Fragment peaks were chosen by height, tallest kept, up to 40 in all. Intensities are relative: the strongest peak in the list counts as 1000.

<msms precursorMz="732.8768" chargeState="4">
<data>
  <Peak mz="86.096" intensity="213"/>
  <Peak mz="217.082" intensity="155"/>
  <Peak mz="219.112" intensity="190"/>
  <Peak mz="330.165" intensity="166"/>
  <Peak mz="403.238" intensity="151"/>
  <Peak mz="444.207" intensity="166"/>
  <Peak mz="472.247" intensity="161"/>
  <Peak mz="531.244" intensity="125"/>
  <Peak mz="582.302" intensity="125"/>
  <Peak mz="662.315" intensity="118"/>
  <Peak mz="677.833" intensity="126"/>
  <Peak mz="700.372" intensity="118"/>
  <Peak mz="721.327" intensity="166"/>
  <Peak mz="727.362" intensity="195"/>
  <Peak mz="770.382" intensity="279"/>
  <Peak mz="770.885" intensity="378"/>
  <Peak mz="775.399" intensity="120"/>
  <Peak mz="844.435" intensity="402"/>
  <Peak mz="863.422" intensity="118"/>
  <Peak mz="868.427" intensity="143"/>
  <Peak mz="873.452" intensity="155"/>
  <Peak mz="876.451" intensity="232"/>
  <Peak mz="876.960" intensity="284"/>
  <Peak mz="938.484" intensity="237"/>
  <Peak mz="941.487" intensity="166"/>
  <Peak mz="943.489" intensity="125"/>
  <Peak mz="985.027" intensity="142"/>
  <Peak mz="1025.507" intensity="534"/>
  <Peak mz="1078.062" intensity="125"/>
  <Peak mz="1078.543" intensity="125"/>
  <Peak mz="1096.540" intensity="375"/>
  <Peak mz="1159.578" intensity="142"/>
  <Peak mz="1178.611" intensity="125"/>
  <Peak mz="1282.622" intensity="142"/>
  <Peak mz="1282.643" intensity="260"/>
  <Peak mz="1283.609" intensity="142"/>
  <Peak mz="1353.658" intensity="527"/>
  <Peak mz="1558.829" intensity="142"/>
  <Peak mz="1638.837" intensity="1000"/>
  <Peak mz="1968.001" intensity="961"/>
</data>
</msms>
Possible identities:
1. FAIADSGLSVSELVSVAWASASTFRGGDK (0.90)
Modified residues: none; Calculated monoisotopic mass: 2927.4665 Da; Precursor error: +4.0 ppm; Bond coverage: 13 of 28; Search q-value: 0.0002; Protein's organism: Escherichia coli; Order not shown by the fragments: F1-A2, I3-A4, D5-G7, S9-V10, S11-E12, S15-V16, A21-K29
Matched peaks: 938.484 -> y9; 1025.507 -> y10; 1096.540 -> y11; 1282.622 -> y12; 1353.658 -> y13; 770.382 -> y15^2; 1638.837 -> y16; 876.451 -> y17^2; 1968.001 -> y19; 219.112 -> b2; 403.238 -> b4; 662.315 -> b7; 775.399 -> b8; 1078.543 -> y11-H2O; 844.435 -> b9-H2O; 943.489 -> b10-H2O; 1159.578 -> b12-H2O; 217.082 -> int SE; 330.165 -> int SEL; 86.096 -> Imm-L/I; 770.885 -> y15^2 isotope; 876.960 -> y17^2 isotope

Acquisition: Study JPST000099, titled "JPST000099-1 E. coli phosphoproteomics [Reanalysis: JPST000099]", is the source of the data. The specimen is from Escherichia coli. The sample: extract: phosphopeptide enrichment. The peptides result from digestion with trypsin. The instrument in this experiment was TripleTOF 5600.